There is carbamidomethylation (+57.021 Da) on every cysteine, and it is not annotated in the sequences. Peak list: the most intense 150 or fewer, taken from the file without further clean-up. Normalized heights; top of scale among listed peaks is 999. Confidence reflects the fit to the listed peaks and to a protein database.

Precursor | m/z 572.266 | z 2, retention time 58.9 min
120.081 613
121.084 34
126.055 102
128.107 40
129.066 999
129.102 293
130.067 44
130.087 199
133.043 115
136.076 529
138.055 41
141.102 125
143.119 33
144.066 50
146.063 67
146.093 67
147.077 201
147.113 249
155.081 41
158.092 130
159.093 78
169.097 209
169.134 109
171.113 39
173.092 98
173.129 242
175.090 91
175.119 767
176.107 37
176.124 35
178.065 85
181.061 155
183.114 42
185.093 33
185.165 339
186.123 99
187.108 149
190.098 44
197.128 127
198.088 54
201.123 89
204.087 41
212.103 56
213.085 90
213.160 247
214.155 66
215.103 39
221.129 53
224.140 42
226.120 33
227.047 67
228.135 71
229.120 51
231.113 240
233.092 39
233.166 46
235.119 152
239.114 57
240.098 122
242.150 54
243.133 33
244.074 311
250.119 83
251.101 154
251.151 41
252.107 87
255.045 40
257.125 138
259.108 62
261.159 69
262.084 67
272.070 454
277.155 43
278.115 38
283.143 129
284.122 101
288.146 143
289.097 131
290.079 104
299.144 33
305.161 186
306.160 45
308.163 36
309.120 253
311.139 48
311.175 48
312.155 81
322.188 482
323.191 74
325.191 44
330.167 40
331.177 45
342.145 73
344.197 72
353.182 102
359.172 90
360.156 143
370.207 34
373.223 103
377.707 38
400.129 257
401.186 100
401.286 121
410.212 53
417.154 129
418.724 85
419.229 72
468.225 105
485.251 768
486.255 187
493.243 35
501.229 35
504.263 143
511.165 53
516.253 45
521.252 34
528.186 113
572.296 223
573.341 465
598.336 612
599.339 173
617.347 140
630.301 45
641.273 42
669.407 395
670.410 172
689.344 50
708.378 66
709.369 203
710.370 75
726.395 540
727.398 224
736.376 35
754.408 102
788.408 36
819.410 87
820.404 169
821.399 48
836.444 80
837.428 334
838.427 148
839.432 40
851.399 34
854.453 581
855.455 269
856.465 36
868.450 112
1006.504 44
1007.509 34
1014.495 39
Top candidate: ECQQLYFR
Confidence: 99%
Modifications: only the fixed ones
Monoisotopic mass: 1142.5179 Da
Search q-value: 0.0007
Protein's organism: Bombyx mori
Neutral mass: 1142.517 Da
Residues whose order the peaks leave open: E1-C2
Annotation: y1 175.119; y2 322.188; y3 485.251; y4 598.336; y5 726.395; y6 854.453; b2 290.079; y1-NH3 158.092; y2-NH3 305.161; y3-NH3 468.225; y5-NH3 709.369; y6-NH3 837.428; b2-H2O 272.070; b3-H2O 400.129; b4-H2O 528.186; b5-H2O 641.273; a2 262.084; int. QQL 370.207; int. CQQ 417.154; imm F 120.081; imm C(cam) 133.043; imm Y 136.076; imm F M+1 121.084; y1 M+1 176.124; y2 M+1 323.191; y3 M+1 486.255; y4 M+1 599.339; y5-NH3 M+1 710.370; y5 M+1 727.398; y6-NH3 M+1 838.427; y6-NH3 M+2 839.432; y6 M+1 855.455; y6 M+2 856.465

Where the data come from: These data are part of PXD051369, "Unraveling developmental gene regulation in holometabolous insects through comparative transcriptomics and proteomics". Species: Bombyx mori. Sample conditions: material: whole animal; time: egg, freshly laid (white); stage: egg. The protein sample was treated with trypsin for digestion. Fragmentation was carried out by HCD, with Orbitrap Exploris 480 as the instrument.